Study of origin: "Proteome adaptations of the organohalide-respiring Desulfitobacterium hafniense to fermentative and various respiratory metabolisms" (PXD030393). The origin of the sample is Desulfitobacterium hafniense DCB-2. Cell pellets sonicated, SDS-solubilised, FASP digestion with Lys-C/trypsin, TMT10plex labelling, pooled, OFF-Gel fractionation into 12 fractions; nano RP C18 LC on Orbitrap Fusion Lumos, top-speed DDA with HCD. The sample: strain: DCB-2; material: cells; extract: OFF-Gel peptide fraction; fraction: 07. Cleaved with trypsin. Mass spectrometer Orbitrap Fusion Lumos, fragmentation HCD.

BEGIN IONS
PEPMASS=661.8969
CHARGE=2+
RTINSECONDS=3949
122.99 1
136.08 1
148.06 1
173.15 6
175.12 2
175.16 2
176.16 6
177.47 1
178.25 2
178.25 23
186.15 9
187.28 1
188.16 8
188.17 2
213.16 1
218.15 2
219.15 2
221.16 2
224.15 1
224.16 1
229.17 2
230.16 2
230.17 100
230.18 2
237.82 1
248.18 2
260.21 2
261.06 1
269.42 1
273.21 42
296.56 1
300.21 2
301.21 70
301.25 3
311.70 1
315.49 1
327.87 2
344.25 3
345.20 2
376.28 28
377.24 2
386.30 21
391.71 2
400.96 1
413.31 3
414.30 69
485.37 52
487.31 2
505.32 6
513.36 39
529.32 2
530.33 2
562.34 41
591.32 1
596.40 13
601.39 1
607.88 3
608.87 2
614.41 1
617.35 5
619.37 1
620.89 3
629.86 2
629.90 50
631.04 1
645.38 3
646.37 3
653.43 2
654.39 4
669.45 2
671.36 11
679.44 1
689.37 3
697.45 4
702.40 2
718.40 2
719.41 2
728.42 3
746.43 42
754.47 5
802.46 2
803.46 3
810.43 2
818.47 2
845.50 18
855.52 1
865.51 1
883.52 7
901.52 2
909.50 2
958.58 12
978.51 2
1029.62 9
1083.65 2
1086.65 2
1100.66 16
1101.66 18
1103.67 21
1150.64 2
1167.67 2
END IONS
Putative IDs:
* [TMT6plex]-ALVM[Oxidation]TGEK[TMT6plex], probability 0.99
Formula: C52[13C]8H105N11[15N]2O17S; Precursor error: +8.4 ppm; Bond coverage: 6 of 7; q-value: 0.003; Precursor neutral mass: 1321.779 Da; Peptide ends: one end was not made by the enzyme; Order not shown by the fragments: M4-T5
Peak identities: int(LV) 213.16; intact tag 230.17; a1 273.21; b1 301.21; y1 376.28; a2 386.30; b2 414.30; a3 485.37; y2-H2O 487.31; y2 505.32; b3 513.36; y3 562.34; b4-CH4SO 596.40; precursor-CH4SO++ 629.90; y4-H2O 645.38; y4-NH3 646.37; b5-CH4SO 697.45; y5-CH4SO 746.43; b6-CH4SO 754.47; y5 810.43; b6 818.47; y6-CH4SO 845.50; b7-CH4SO 883.52; y6 909.50; y7-CH4SO 958.58